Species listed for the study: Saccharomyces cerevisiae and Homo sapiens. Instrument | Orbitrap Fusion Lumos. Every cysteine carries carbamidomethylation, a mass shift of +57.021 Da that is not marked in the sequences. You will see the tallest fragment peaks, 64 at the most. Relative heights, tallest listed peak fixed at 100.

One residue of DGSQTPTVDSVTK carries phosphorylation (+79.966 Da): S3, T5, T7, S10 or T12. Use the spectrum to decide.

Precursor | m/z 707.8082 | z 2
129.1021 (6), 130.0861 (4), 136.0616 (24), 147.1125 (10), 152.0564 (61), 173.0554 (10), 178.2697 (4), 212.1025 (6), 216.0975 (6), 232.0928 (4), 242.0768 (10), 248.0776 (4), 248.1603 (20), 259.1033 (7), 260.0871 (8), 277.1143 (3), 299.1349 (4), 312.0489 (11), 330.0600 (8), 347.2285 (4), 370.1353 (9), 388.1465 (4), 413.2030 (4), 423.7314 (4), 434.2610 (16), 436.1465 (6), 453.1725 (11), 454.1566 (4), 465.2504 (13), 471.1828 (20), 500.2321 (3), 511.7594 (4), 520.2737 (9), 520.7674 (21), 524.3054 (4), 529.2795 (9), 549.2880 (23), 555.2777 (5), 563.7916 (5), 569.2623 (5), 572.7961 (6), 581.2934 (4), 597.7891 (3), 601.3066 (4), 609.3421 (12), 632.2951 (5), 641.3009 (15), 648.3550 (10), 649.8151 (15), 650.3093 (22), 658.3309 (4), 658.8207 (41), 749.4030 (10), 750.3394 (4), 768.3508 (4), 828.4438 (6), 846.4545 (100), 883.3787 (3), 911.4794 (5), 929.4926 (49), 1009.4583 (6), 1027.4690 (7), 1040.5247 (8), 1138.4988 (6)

The modification is on T5: DGSQT(ph)PTVDSVTK. Checked against b3 at 260.0871, b4 at 388.1465 and y9 at 1027.4690: T5 fits, no fit for S3. Localization to T5 is in line with y8²⁺ at 423.7314, y7 at 749.4030 and y8 at 846.4545; localization to T7 is not. Ion(s) y4 at 434.2610, y5 at 549.2880 and y8 at 846.4545: match for T5, no match for S10.

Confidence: high, 99%
Peaks accounted for: [(147.11, "y1"), (248.16, "y2"), (347.23, "y3"), (434.26, "y4"), (549.29, "y5"), (648.36, "y6"), (749.40, "y7"), (846.45, "y8"), (423.73, "y8²⁺"), (1027.47, "y9"), (173.06, "b2"), (260.09, "b3"), (388.15, "b4"), (129.10, "y1-H2O"), (130.09, "y1-NH3"), (828.44, "y8-H2O"), (929.49, "y9-H3PO4"), (1009.46, "y9-H2O"), (465.25, "y9-H3PO4²⁺"), (1138.50, "y10-NH3"), (529.28, "y10-H3PO4²⁺"), (569.26, "y10-H2O²⁺"), (572.80, "y11-H3PO4²⁺"), (601.31, "y12-H3PO4²⁺"), (242.08, "b3-H2O"), (370.14, "b4-H2O"), (471.18, "b5-H3PO4"), (768.35, "b8-H3PO4"), (883.38, "b9-H3PO4"), (232.09, "a3"), (658.82, "precursor-H3PO4²⁺"), (216.10, "SQ internal"), (413.20, "PTVD internal"), (500.23, "PTVDS internal")]